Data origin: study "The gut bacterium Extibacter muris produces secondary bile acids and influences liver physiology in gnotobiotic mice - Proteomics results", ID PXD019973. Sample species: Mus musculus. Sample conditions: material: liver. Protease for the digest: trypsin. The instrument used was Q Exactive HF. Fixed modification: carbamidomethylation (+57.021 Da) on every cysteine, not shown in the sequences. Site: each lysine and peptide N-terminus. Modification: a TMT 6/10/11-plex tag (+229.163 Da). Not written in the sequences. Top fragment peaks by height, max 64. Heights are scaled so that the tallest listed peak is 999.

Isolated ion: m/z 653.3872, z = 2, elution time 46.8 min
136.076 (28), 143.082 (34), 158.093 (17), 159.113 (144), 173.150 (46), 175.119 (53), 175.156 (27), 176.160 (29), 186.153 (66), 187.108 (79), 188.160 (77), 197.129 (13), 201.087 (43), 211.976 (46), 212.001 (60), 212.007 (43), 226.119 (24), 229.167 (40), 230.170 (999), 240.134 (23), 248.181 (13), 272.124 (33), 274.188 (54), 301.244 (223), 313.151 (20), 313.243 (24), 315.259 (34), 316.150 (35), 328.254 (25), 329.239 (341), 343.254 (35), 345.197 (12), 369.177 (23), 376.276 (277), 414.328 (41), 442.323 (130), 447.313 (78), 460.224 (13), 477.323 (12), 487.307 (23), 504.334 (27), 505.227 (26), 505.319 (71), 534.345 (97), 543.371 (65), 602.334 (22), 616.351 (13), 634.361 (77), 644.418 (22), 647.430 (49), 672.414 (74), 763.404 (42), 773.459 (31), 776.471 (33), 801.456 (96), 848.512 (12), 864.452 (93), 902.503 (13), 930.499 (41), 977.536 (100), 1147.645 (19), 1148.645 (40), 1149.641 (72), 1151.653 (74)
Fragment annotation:
376.28  y1
505.32  y2
634.36  y3
763.40  y4
864.45  y5
977.54  y6
329.24  b1
442.32  b2
543.37  b3
672.41  b4
801.46  b5
930.50  b6
487.31  y2-18
616.35  y3-18
301.24  a1
414.33  a2
644.42  a4
773.46  a5
902.50  a6
230.17  tag ion
Match: VITEEEK
Certainty: almost certain
Could also be: none
PTMs: only the fixed ones
Formula: C52[13C]8H102N10[15N]2O19
Theoretical neutral mass: 1304.7593 Da
Precursor mass error: +0.4 ppm
Matched intensity: 61%
Bonds covered: 6 of 6
Observed mass: 1304.760 Da
Order not fixed by the main ion series: none